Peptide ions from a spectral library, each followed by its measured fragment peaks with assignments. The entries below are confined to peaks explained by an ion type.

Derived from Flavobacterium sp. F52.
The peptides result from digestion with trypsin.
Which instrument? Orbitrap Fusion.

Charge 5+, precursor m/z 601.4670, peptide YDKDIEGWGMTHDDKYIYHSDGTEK
387.173 22 y7++
387.671 22 y7++ isotope
468.700 48 y8++
504.216 27 b4-H2O+
522.219 70 b4+
525.250 20 y9++
603.607 50 y15+++
607.304 58 a5+
635.301 80 b5+
636.285 81 y6+
666.290 100 y17+++
670.826 25 y11++
671.333 26 y11++ isotope
728.333 49 y12++
747.328 67 y19+++
773.348 37 y7+
821.357 34 b7+
854.381 37 y14++
936.398 54 y8+
Conf.: near certain, 99%

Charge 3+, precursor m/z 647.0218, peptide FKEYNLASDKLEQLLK
276.169 8 b2+
407.154 5 int EYN
501.337 4 y4+
537.309 5 y9++
572.831 5 y10++
573.336 5 y10++ isotope
597.997 32 y15+++
629.373 5 y11++
630.378 6 y5+
641.019 12 p-H2O+++
682.318 6 b5+
686.390 10 y12++
743.465 10 y6+
767.922 18 y13++
768.427 25 y13++ isotope
775.390 4 b13-NH3++
783.893 7 b13++
795.397 5 b6+
823.438 7 y14-H2O++
832.444 100 y14++
840.439 7 b14++
840.935 9 b14++ isotope
871.561 5 y7+
896.499 10 y15++
896.988 11 b15++
897.492 13 b15++ isotope
1073.606 7 y9+
Conf.: near certain, 99%

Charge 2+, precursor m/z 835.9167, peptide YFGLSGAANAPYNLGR
283.145 17 a2+
368.162 39 b3+
453.249 38 a4+
481.241 20 b4+
550.264 14 b5-H2O+
595.795 12 y12++
680.851 19 y14++
696.337 16 b7+
719.380 100 y6+
754.384 14 y15++
790.418 36 y7+
826.922 30 p-H2O++
904.463 33 y8+
975.495 25 y9+
1103.561 31 y11+
1190.590 24 y12+
1191.590 35 y12+ isotope
Conf.: near certain, 99%

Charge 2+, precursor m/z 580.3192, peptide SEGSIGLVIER
274.104 11 b3+
343.125 13 b4-H2O+
417.245 14 y3+
513.223 6 b6-H2O+
516.316 24 y4+
571.308 7 p-H2O++
629.399 9 y5+
686.416 100 y6+
799.502 31 y7+
886.539 10 y8+
943.556 66 y9+
Conf.: near certain, 99%